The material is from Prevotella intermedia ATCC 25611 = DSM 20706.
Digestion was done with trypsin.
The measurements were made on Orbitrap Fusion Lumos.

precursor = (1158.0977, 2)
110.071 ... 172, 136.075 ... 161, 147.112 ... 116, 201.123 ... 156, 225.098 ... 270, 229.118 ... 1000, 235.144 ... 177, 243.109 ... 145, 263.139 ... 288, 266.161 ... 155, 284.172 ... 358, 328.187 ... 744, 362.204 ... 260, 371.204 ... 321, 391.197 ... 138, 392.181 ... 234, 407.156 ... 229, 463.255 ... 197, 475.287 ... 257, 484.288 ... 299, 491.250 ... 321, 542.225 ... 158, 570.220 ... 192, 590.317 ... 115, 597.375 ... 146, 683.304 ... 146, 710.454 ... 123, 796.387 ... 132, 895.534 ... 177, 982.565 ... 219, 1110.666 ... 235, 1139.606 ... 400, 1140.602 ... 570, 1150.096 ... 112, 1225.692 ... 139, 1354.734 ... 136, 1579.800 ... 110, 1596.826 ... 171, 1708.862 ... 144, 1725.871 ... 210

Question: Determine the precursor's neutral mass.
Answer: 2314.181 Da, the result of (m/z minus 1.00728) times 2.

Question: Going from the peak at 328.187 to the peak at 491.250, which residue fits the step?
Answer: The residue matching the gap of 163.063 is tyrosine (Y), residue mass 163.063.

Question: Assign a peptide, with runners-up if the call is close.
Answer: VEVYVENQEDKSGQLILSHK
Estimated confidence: near certain, 99%

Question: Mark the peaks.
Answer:
y_1: 147.112
y_2: 284.172
y_3: 371.204
y_4: 484.288
y_5: 597.375
y_6: 710.454
y_8: 895.534
y_9: 982.565
y_10: 1110.666
y_11: 1225.692
y_12: 1354.734
y_14: 1596.826
y_15: 1725.871
b_2: 229.118
b_3: 328.187
b_4: 491.250
b_5: 590.317
y_2-18: 266.161
y_14-17: 1579.800
y_15-17: 1708.862
a_2: 201.123
a_4: 463.255
internal-SH: 225.098
internal-VY-28: 235.144
internal-NQ: 243.109
internal-VY: 263.139
internal-EVY: 392.181
immonium H: 110.071
immonium Y: 136.075

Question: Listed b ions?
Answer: b2, b3, b4 and b5.

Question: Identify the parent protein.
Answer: Small ribosomal subunit protein bS1 (hbp, Q8VUE2), residues 89 to 108 (not unique: other genes encoding it, 2).

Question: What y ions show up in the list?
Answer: y1, y2, y3, y4, y5, y6, y8, y9, y10, y11, y12, y14 and y15.

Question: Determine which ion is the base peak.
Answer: m/z 229.118 corresponds to b_2, i.e. the first 2 residues (VE), charge 1+.